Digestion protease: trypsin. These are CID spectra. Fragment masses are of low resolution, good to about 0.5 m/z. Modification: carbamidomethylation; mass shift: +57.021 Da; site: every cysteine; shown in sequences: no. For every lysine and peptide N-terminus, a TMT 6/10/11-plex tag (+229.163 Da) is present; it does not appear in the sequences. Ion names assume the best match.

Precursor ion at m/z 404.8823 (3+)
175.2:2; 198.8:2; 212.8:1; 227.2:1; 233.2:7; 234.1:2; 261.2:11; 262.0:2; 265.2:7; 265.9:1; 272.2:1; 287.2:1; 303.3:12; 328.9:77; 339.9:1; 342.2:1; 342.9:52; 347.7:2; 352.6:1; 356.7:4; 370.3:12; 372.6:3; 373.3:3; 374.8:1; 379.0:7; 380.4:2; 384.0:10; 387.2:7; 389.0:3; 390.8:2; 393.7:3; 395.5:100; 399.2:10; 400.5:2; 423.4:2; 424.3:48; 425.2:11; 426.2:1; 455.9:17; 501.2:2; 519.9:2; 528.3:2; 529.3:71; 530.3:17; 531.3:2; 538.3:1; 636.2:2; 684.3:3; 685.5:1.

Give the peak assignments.
y2 = 303.3; y4 = 529.3; y4++ = 265.2; y6++ = 395.5; b2 = 424.3; b3++ = 261.2; b4 = 684.3; b4++ = 342.9; b6++ = 455.9; b7++ = 519.9; parent-H2O+++ = 399.2; b2 13C = 425.2; y4 13C = 530.3; b4 13C = 685.5

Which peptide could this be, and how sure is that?
GHPYPEQR
Confidence in the match: 0.99

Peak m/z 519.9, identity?
Ion b7++ is the peak at m/z 519.9: the first 7 residues (GHPYPEQ), charge 2+.

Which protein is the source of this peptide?
Isoform 2 of Synaptotagmin-16 (Syt16, Q7TN83-2), residues 41 to 48 (other genes whose proteins hold it: 1).

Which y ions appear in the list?
y2, y4 and y6.